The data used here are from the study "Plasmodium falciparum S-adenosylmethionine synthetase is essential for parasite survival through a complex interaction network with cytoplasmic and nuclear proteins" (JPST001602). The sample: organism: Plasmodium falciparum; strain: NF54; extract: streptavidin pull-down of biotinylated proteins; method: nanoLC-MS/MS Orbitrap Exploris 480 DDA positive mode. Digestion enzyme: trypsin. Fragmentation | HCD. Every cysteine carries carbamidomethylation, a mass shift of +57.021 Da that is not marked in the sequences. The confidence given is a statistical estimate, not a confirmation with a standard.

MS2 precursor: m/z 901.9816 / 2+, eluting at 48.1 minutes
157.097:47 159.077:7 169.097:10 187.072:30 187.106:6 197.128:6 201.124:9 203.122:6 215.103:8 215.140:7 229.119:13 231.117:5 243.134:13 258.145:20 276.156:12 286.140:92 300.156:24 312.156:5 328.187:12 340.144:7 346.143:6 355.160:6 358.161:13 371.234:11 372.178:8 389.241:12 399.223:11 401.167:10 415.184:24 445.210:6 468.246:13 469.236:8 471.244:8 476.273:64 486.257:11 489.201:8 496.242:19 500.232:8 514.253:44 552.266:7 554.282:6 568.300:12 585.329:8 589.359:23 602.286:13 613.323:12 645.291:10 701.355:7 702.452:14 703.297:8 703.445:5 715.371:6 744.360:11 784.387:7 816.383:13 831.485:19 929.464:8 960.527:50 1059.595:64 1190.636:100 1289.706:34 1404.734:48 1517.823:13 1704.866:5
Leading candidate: VGELDVMVEELISLEK
Certainty: confident
Modifications: none
Mass error: +5.7 ppm
Explained intensity: 81%
Fragment matches:
276.156  y2+
389.241  y3+
476.273  y4+
589.359  y5+
831.485  y7+
960.527  y8+
1059.595  y9+
1190.636  y10+
1289.706  y11+
1404.734  y12+
1517.823  y13+
157.097  b2+
286.140  b3+
399.223  b4+
514.253  b5+
613.323  b6+
744.360  b7+
496.242  b5-H2O+
258.145  a3+
486.257  a5+
585.329  a6+
159.077  internal GE-CO
187.072  internal GE
201.124  internal IS
203.122  internal VM-CO
215.103  internal DV
215.140  internal EL-CO
229.119  internal LD
231.117  internal VM
243.134  internal EL
300.156  internal GEL
328.187  internal LDV
346.143  internal DVM
358.161  internal ELD
372.178  internal EEL
415.184  internal GELD
445.210  internal DVMV
471.244  internal VEEL
489.201  internal MVEE